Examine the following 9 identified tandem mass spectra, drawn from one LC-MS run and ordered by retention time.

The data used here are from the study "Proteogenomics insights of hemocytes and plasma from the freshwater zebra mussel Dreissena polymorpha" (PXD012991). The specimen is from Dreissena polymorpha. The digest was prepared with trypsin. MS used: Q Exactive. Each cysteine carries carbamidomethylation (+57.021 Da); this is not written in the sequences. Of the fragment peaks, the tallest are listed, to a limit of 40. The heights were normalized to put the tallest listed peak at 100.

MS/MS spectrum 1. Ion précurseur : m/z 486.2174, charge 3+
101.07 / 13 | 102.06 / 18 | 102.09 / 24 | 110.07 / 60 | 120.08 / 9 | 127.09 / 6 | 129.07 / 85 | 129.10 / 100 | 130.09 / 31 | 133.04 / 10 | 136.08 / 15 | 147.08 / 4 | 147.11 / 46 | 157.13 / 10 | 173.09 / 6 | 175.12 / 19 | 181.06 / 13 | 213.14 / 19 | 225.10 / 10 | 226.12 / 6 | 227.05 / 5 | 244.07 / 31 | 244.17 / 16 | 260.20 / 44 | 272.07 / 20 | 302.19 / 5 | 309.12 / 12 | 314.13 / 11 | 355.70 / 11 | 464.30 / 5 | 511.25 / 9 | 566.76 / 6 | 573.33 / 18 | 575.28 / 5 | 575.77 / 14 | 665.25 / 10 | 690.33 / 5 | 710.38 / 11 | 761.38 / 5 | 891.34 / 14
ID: ECQEAEHSPELK (prob. 0.90)
Annotated peaks: {"129.10": "y1-H2O", "110.07": "immonium H", "147.11": "y1", "260.20": "y2", "130.09": "y1-NH3", "272.07": "b2-H2O", "102.06": "a1", "573.33": "y5", "575.77": "y10-NH3++", "101.07": "immonium Q", "710.38": "y6", "355.70": "y6++", "314.13": "internal-SPE", "133.04": "immonium C(cam)", "511.25": "y9-H2O++", "575.28": "y10-H2O++"}

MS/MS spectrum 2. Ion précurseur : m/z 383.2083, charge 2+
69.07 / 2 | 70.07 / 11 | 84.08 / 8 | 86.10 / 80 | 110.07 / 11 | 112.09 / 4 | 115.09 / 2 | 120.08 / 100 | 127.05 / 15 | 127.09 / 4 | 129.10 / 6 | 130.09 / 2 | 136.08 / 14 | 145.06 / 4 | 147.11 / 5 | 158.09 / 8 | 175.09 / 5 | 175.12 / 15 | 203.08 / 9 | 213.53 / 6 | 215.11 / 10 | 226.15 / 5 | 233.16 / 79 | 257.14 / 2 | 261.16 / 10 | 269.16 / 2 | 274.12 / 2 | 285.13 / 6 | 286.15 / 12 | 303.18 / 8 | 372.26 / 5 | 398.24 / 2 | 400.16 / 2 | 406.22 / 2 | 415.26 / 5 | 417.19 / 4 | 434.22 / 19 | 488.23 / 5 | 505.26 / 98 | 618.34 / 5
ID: FIAMAGR (prob. 0.99)
Annotated peaks: {"120.08": "immonium F", "505.26": "y5", "86.10": "immonium L/I", "233.16": "a2", "434.22": "y4", "175.12": "y1", "286.15": "y3-NH3", "261.16": "b2", "215.11": "y2-NH3", "203.08": "internal-AM", "158.09": "y1-NH3", "303.18": "y3", "175.09": "internal-AM-CO", "618.34": "y6", "488.23": "y5-NH3", "417.19": "y4-NH3", "112.09": "immonium R-NH3", "274.12": "internal-AMA"}

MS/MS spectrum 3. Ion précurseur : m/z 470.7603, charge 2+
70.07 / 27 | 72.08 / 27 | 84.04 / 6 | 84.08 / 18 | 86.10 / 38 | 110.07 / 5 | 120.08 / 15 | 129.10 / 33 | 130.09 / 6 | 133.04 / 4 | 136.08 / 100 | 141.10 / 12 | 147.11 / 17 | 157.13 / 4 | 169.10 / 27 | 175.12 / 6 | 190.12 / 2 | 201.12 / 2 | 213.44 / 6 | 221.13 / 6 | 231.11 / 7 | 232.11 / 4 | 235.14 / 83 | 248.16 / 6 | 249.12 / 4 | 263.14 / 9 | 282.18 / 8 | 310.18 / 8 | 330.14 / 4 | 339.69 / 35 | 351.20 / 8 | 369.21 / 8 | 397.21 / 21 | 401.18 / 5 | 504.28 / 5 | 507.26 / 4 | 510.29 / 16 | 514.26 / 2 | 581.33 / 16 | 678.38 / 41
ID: YVPAISYK (prob. 0.99)
Annotated peaks: {"136.08": "immonium Y", "235.14": "a2", "678.38": "y6", "86.10": "immonium L/I", "339.69": "y6++", "129.10": "y1-H2O", "169.10": "internal-PA", "72.08": "immonium V", "70.07": "immonium P", "397.21": "y3", "84.08": "immonium K-NH3", "147.11": "y1", "510.29": "y4", "581.33": "y5", "141.10": "internal-PA-CO", "263.14": "b2", "369.21": "internal-PAIS", "282.18": "internal-PAI", "310.18": "y2", "130.09": "y1-NH3", "201.12": "internal-IS"}

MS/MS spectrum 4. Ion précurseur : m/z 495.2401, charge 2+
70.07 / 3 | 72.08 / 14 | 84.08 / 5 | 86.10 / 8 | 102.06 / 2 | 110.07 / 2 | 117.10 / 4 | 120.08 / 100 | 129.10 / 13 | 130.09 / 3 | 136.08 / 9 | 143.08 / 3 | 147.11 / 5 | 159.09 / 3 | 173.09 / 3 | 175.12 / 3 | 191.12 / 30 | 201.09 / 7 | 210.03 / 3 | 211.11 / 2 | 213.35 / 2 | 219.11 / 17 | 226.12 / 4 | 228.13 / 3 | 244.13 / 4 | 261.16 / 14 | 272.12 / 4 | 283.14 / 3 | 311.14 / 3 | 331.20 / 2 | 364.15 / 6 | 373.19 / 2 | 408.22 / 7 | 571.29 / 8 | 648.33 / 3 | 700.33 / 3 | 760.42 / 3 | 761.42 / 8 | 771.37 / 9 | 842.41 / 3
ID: FAAEYFNK (prob. 0.99)
Annotated peaks: {"120.08": "immonium F", "191.12": "a2", "219.11": "b2", "261.16": "y2", "129.10": "y1-H2O", "136.08": "immonium Y", "771.37": "y6", "571.29": "y4", "408.22": "y3", "201.09": "internal-AE", "364.15": "internal-AEY", "84.08": "immonium K-NH3", "147.11": "y1", "244.13": "y2-NH3", "272.12": "internal-AAE", "173.09": "internal-AE-CO", "130.09": "y1-NH3", "842.41": "y7", "143.08": "internal-AA", "283.14": "internal-YF-CO", "700.33": "y5", "311.14": "internal-YF", "102.06": "immonium E"}

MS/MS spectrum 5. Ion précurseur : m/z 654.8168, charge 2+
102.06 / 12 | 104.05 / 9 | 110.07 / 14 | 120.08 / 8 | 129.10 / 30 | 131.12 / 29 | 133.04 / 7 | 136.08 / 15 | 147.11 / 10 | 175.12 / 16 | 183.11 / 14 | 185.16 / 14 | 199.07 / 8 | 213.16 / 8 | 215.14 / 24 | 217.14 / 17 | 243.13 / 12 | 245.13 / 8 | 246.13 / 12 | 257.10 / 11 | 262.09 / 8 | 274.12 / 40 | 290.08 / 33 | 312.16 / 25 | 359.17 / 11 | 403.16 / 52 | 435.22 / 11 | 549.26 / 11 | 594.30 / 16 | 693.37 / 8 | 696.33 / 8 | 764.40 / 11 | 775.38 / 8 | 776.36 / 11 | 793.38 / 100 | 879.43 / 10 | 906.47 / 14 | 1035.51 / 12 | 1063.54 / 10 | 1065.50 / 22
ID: ICEIPFNSSNK (prob. 0.99)
Annotated peaks: {"793.38": "y7", "403.16": "b3", "274.12": "b2", "290.08": "internal-CE", "129.10": "y1-H2O", "215.14": "internal-EI-CO", "906.47": "y8", "102.06": "immonium E", "243.13": "internal-EI", "246.13": "a2", "1035.51": "y9", "549.26": "y5", "435.22": "y4", "359.17": "internal-PFN", "776.36": "y7-NH3", "147.11": "y1", "696.33": "y6", "120.08": "immonium F", "245.13": "internal-PF", "262.09": "internal-CE-CO", "775.38": "y7-H2O", "133.04": "immonium C(cam)"}

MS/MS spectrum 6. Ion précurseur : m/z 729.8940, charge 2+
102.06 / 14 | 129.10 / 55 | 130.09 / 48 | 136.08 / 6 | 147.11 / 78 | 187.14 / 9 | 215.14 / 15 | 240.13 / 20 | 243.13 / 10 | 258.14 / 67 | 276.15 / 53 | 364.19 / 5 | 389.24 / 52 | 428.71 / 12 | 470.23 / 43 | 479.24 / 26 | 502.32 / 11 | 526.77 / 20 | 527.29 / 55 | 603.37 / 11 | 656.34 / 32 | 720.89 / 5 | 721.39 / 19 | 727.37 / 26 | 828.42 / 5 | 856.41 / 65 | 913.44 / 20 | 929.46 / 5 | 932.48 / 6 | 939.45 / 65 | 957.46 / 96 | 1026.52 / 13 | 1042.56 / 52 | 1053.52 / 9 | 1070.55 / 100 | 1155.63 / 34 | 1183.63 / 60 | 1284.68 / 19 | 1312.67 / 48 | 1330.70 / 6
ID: RAALDEAETILEK (prob. 0.99)
Annotated peaks: {"1070.55": "b10", "957.46": "b9", "147.11": "y1", "258.14": "y2-H2O", "939.45": "b9-H2O", "856.41": "b8", "1183.63": "b11", "527.29": "b5", "129.10": "y1-H2O", "276.15": "y2", "389.24": "y3", "1042.56": "a10", "1312.67": "b12", "130.09": "y1-NH3", "470.23": "b9-H2O++", "656.34": "b6", "727.37": "b7", "479.24": "b9++", "526.77": "b10-H2O++", "1284.68": "a12", "215.14": "internal-TI", "102.06": "immonium E", "428.71": "b8++", "502.32": "y4", "603.37": "y5", "243.13": "internal-LE", "187.14": "internal-TI-CO", "1053.52": "b10-NH3", "932.48": "y8", "720.89": "precursor-H2O++", "929.46": "a9", "828.42": "a8", "364.19": "b7++"}

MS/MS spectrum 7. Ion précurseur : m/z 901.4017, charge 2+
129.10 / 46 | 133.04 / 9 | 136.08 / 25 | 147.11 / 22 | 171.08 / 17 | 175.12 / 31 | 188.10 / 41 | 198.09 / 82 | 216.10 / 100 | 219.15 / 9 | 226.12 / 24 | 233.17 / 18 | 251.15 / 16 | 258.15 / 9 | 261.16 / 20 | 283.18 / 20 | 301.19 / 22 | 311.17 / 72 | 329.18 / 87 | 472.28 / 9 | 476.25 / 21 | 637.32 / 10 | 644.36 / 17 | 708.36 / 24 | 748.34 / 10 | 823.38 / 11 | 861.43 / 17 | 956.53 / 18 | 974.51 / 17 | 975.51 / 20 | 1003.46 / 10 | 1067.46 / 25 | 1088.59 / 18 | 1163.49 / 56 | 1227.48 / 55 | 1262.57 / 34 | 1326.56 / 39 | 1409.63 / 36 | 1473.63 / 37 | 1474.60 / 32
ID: NTIFVCDEDATM[+15.9949]ELK (prob. 0.99)
Annotated peaks: {"216.10": "b2", "329.18": "b3", "198.09": "b2-H2O", "311.17": "b3-H2O", "1163.49": "y10-CH4SO", "1227.48": "y10", "129.10": "y1-H2O", "188.10": "a2", "1326.56": "y11", "1473.63": "y12", "1409.63": "y12-CH4SO", "1262.57": "y11-CH4SO", "1067.46": "y9", "708.36": "y6", "301.19": "a3", "147.11": "y1", "476.25": "b4", "261.16": "internal-IF", "233.17": "internal-IF-CO", "644.36": "y6-CH4SO", "823.38": "y7", "637.32": "y5", "1003.46": "y9-CH4SO", "472.28": "y4-CH4SO", "133.04": "immonium C(cam)"}

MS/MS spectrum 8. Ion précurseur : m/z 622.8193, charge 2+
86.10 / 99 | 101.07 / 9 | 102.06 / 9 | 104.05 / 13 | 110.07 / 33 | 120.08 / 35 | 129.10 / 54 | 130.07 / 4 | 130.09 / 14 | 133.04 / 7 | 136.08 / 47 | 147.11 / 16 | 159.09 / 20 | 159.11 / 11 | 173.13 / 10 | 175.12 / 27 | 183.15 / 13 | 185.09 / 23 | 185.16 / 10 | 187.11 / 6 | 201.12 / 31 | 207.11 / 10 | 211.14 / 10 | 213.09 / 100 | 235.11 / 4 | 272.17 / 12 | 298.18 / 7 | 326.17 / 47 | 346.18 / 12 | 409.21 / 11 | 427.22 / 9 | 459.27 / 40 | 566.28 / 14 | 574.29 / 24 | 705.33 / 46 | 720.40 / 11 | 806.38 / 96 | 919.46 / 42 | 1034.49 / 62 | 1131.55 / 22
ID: IPDITMDINGR (prob. 0.99)
Annotated peaks: {"213.09": "internal-PD", "86.10": "immonium L/I", "806.38": "y7", "1034.49": "y9", "326.17": "b3", "705.33": "y6", "919.46": "y8", "459.27": "y4", "175.12": "y1", "574.29": "y5", "185.09": "internal-PD-CO", "1131.55": "y10", "566.28": "y10++", "104.05": "immonium M", "183.15": "a2", "346.18": "y3", "211.14": "b2", "427.22": "internal-PDIT", "298.18": "a3"}

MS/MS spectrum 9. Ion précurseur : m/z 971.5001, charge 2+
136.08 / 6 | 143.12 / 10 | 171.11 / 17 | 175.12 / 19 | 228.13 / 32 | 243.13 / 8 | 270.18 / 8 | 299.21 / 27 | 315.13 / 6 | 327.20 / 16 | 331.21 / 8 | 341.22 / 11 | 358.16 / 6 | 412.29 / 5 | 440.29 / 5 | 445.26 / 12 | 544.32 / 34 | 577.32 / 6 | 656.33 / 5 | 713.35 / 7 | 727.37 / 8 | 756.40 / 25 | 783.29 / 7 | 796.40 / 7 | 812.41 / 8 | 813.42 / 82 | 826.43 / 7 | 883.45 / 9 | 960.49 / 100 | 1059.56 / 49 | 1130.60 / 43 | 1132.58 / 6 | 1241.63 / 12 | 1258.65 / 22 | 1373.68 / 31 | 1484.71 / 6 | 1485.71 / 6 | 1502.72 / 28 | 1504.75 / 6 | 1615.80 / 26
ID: AVGVLEDQAVFGPDVNGVR (prob. 0.90)
Annotated peaks: {"960.49": "y9", "813.42": "y8", "1059.56": "y10", "1130.60": "y11", "544.32": "y5", "228.13": "b3", "1373.68": "y13", "1502.72": "y14", "299.21": "a4", "1615.80": "y15", "756.40": "y7", "1258.65": "y12", "175.12": "y1", "171.11": "b2", "327.20": "b4", "445.26": "y4", "1241.63": "y12-NH3", "143.12": "a2", "883.45": "b9", "243.13": "internal-LE", "331.21": "y3", "812.41": "b8", "270.18": "internal-GVL", "796.40": "y8-NH3", "358.16": "internal-LED", "1485.71": "y14-H2O iso1", "315.13": "internal-DQA", "1484.71": "y14-H2O", "412.29": "a5", "440.29": "b5"}